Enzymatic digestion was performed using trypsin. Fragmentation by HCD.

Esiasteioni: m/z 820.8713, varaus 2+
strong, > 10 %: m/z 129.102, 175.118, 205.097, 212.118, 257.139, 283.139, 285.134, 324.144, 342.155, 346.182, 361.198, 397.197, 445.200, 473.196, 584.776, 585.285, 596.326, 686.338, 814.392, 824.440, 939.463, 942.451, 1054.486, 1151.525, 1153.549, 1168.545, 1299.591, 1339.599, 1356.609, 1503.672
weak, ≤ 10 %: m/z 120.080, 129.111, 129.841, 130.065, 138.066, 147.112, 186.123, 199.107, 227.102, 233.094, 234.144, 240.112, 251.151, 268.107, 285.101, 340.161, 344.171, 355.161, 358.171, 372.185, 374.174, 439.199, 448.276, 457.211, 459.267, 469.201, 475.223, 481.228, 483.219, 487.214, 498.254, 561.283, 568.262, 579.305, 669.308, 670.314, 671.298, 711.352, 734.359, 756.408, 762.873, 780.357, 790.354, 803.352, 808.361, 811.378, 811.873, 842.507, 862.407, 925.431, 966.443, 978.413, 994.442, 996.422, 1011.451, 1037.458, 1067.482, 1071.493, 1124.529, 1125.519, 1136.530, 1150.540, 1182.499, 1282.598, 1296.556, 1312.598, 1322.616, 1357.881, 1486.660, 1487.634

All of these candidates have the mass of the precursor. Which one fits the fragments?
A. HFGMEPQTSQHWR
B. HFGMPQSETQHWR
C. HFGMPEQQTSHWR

Best fit: C

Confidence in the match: 99%
Ion assignments:
* 175.118 = y(1)+
* 361.198 = y(2)+
* 498.254 = y(3)+
* 585.285 = y(4)+
* 686.338 = y(5)+
* 814.392 = y(6)+
* 942.451 = y(7)+
* 1071.493 = y(8)+
* 1168.545 = y(9)+
* 584.776 = y(9)++
* 1299.591 = y(10)+
* 1356.609 = y(11)+
* 1503.672 = y(12)+
* 285.134 = b(2)+
* 342.155 = b(3)+
* 473.196 = b(4)+
* 344.171 = y(2)-NH3+
* 481.228 = y(3)-NH3+
* 568.262 = y(4)-NH3+
* 669.308 = y(5)-NH3+
* 925.431 = y(7)-NH3+
* 1150.540 = y(9)-H2O+
* 1151.525 = y(9)-NH3+
* 1486.660 = y(12)-NH3+
* 324.144 = b(3)-H2O+
* 469.201 = b(8)-H2O++
* 257.139 = a(2)+
* 445.200 = a(4)+
* 811.873 = p-H2O++
* 199.107 = int. PE-CO
* 205.097 = int. FG
* 227.102 = int. PE
* 340.161 = int. QQT-H2O
* 355.161 = int. PEQ
* 358.171 = int. QQT
* 483.219 = int. PEQQ
* 487.214 = int. EQQT
* 671.298 = int. PEQQTS
* 120.080 = imm. F